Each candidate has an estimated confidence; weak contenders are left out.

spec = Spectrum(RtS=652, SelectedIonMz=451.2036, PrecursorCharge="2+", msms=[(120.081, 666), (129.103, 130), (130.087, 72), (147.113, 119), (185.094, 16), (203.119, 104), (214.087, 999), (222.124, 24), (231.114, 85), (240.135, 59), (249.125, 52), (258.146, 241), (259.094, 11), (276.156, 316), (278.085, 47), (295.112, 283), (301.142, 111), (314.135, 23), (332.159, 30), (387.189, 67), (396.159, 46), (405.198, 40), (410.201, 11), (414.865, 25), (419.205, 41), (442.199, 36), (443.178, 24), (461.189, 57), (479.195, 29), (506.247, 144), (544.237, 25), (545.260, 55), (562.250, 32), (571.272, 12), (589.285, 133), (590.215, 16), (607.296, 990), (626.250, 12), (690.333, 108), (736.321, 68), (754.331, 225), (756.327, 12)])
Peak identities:
147.11  y1
276.16  y2
405.20  y3
506.25  y4
607.30  y5
754.33  y6
295.11  b2
396.16  b3
626.25  b5
129.10  y1-H2O
130.09  y1-NH3
258.15  y2-H2O
387.19  y3-H2O
589.29  y5-H2O
690.33  y6-CH4SO
736.32  y6-H2O
231.11  b2-CH4SO
332.16  b3-CH4SO
479.20  b4-H2O
562.25  b5-CH4SO
419.21  parent-CH4SO^2
442.20  parent-H2O^2
259.09  internal EE
461.19  internal TTEE
120.08  immonium F
ID: FM[Oxidation]TTEEK [very high]
Modifications: oxidation on M2 | Explained intensity: 71% | Bond coverage: 6 of 6 | Organism: Homo sapiens | Neutral mass: 900.393 Da

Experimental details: Biological source: Homo sapiens. Proteins were cut into peptides with trypsin. Spectra were acquired by HCD fragmentation.